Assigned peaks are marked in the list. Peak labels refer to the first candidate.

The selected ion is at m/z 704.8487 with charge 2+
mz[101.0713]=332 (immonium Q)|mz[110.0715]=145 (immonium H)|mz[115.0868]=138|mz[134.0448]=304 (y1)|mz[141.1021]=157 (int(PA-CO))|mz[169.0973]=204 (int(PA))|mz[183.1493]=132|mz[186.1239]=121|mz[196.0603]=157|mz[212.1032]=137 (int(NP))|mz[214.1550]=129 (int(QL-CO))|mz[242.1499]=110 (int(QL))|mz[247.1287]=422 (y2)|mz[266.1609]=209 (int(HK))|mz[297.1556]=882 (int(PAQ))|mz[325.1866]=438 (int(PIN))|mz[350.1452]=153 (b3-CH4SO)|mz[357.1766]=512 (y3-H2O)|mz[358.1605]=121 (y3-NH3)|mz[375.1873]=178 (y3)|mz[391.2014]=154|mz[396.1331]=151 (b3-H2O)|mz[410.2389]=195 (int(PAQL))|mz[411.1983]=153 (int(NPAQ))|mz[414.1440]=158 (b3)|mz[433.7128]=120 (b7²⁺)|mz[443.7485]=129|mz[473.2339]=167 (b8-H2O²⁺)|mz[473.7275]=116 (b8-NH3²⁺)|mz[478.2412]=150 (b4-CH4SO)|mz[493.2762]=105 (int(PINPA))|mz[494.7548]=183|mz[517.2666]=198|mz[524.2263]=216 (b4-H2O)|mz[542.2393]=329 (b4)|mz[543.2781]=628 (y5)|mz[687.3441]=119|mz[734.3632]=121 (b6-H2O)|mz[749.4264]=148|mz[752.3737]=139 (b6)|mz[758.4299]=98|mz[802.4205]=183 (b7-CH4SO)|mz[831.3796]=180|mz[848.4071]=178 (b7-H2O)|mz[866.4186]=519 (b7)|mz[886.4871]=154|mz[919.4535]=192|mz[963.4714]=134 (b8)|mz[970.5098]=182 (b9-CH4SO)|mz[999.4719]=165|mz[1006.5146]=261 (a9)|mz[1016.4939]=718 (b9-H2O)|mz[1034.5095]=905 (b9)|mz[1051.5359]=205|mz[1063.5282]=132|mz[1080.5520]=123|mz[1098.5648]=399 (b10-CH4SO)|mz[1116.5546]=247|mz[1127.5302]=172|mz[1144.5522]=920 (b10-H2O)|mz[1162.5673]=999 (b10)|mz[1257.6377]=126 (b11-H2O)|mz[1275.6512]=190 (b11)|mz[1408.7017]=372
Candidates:
#1 EM(+15.99)HKPINPAQLD	98%
Error: +0.8 ppm
Share of listed intensity explained: 79%
Bonds covered: 8 of 11
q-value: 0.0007
Protein: YNCE-like beta-propeller domain-containing protein (NCAV_0415, A0A2K5APS5)
Species: Candidatus Nitrosocaldus
Precursor neutral mass: 1407.683 Da

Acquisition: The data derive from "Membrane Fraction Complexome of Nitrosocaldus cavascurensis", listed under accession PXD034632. The biological source of the sample is Candidatus Nitrosocaldus cavascurensis. Sample details: material: cell membrane fraction; medium: freshwater medium with 1 mM ammonium chloride and 1 mM pyruvate; setting: bioreactor batch culture at 68 °C, pH 7.0; extract: n-dodecyl-beta-D-maltoside solubilized membrane proteins, blue-native PAGE gel bands. The enzyme used for digestion was trypsin. The mass spectrometer was Q Exactive HF. Multiply charged fragments may be listed at their singly charged m/z, since the data were charge-deconvoluted.